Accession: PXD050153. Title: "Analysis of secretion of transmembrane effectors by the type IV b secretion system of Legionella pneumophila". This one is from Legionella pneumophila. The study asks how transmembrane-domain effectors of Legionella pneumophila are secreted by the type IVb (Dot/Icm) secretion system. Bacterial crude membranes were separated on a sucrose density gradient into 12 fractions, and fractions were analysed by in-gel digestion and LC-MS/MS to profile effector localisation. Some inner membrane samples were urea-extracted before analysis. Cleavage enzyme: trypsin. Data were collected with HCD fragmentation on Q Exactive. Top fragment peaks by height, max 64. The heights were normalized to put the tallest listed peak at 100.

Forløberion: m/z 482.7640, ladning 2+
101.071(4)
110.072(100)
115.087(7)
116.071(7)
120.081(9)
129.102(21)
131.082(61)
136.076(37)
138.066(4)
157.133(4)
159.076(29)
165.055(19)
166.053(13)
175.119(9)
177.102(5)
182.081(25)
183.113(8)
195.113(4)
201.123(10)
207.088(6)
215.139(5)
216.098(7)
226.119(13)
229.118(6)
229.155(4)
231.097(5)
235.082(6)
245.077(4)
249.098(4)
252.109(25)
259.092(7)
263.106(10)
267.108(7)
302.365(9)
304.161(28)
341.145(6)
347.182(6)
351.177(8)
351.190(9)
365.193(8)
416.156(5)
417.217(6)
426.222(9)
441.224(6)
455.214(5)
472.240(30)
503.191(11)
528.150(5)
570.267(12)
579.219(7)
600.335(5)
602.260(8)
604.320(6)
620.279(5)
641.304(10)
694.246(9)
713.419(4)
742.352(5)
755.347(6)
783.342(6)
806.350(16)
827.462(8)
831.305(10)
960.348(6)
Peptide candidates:
- HNLKPQDL, 0.99
Modified residues: none | Elemental formula: C42H69N13O13 | Calculated mass: 963.5138 Da | Precursor mass error: -0.3 ppm | Share of listed intensity explained: 30% | Cleavages seen: 5 of 7 | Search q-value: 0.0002 | Residues whose order the peaks leave open: P5-D7
Explained peaks: {"imm(Q)": 101.07, "imm(H)": 110.07, "y2-H2O": 229.12, "b2-NH3": 235.08, "b2": 252.11, "int PQD": 341.15, "b3-H2O": 347.18, "b6-NH3^2+": 351.19, "b3": 365.19, "b7^2+": 417.22, "y4-NH3": 455.21, "y4": 472.24, "y5": 600.34, "y6": 713.42, "y7": 827.46}